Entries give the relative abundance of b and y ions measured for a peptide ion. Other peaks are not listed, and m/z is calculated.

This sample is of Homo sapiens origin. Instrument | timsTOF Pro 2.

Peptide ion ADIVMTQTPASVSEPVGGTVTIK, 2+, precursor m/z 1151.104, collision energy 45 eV
361.245 33 y3
399.224 100 b4
460.313 31 y4
530.264 46 b5
618.382 35 y6
631.312 49 b6
675.404 29 y7
759.371 25 b7
860.418 68 b8
871.525 33 y9
957.471 40 b9
1028.508 18 b10
1087.599 20 y11
1115.540 24 b11
1186.668 22 y12
1214.609 5 b12
1273.700 34 y13
1344.737 5 y14
1441.790 17 y15
1542.837 22 y16

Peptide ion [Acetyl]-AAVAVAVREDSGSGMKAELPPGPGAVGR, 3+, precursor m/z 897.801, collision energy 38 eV
284.160 43 b3
404.227 82 y9^2
454.266 39 b5
525.303 48 b6
556.320 68 y6
584.801 34 b12^2
613.342 51 y7
710.394 45 y8
780.473 33 b8
807.447 60 y9
834.430 100 y18^2
886.436 72 b18^2
920.531 37 y10
942.978 33 b19^2
956.465 79 y20^2
1068.541 46 b22^2
1120.611 31 y12
1168.596 81 b12
1169.103 53 y24^2
1181.097 63 b25^2
1230.631 22 b26^2

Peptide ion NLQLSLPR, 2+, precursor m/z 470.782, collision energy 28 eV
228.134 14 b2
272.172 15 y2
356.193 20 b3
385.256 11 y3
469.277 3 b4
472.288 29 y4
585.372 76 y5
669.393 6 b6
713.430 100 y6
826.515 22 y7

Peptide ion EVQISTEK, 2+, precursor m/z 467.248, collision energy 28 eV
229.118 50 b2
276.155 27 y2
357.177 28 b3
377.203 75 y3
464.235 70 y4
577.319 89 y5
705.378 100 y6
804.446 8 y7

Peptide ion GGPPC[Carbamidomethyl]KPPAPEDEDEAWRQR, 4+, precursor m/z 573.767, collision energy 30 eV
396.197 53 b8^2
423.222 44 y6^2
469.186 56 b5
480.736 30 y7^2
545.257 78 y8^2
597.281 40 b6
602.771 100 y9^2
667.292 48 y10^2
694.334 49 b7
715.818 89 y11^2
751.337 49 y12^2
791.387 30 b8
799.863 36 y13^2
848.390 49 y14^2
862.424 31 b9
912.437 39 y15^2
960.465 16 y7
992.453 54 y16^2
1040.979 28 y17^2
1203.546 5 b12

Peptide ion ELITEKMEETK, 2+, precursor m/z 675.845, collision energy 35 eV
637.286 28 y5
765.381 63 y6
894.424 63 y7
995.471 100 y8
1108.555 27 y9

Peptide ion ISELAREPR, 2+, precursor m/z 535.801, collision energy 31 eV
272.172 62 y2
330.166 87 b3
401.214 100 y3
514.287 47 b5
628.353 25 y5
670.388 47 b6
741.437 44 y6
799.431 42 b7
957.511 47 y8